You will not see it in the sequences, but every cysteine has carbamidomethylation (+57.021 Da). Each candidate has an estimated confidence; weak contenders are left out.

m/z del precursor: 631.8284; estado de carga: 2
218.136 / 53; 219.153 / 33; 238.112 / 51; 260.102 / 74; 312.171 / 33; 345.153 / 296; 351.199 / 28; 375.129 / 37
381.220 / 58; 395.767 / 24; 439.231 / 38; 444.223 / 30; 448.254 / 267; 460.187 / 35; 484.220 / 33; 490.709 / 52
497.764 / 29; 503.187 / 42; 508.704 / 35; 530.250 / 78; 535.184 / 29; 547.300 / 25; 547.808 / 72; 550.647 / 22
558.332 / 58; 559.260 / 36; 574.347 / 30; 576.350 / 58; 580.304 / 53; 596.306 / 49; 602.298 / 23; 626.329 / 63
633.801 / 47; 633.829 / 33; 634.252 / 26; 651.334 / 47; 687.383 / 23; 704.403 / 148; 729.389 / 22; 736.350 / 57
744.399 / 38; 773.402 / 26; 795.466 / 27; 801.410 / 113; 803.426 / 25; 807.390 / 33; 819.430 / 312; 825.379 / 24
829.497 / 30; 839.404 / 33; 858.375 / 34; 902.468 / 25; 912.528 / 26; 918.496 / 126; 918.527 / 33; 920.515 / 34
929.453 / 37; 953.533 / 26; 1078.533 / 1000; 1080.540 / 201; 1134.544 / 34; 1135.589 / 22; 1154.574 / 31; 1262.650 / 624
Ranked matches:
1. ALCVDQKPFGK [high, 99%]
Chemical formula: C56H91N15O16S; Calculated mass: 1261.6489 Da; Intensity explained: 63%; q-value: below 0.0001; Source protein: Phosphoribosylglycinamide formyltransferase (purN, A0A0H3C8S7); Residues: 57-67; Observed mass: 1261.642 Da; Cleavage: one end was not made by the enzyme; Order not shown by the fragments: F9-K11
Fragment ions: 260.102 [int CV] | 345.153 [b_3] | 351.199 [y_3] | 375.129 [int CVD] | 444.223 [b_4] | 448.254 [y_4] | 503.187 [int CVDQ] | 559.260 [b_5] | 576.350 [y_5] | 596.306 [y_10++] | 687.383 [y_6-NH3] | 704.403 [y_6] | 801.410 [y_7-H2O] | 819.430 [y_7] | 918.496 [y_8] | 1078.533 [y_9] | 1262.650 [precursor]

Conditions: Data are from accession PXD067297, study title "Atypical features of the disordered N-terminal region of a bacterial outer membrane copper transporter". The material is from Caulobacter vibrioides NA1000. Experimental condition: strain: NA1000; medium: PYE. For digestion, trypsin was used. These spectra were measured on timsTOF Pro.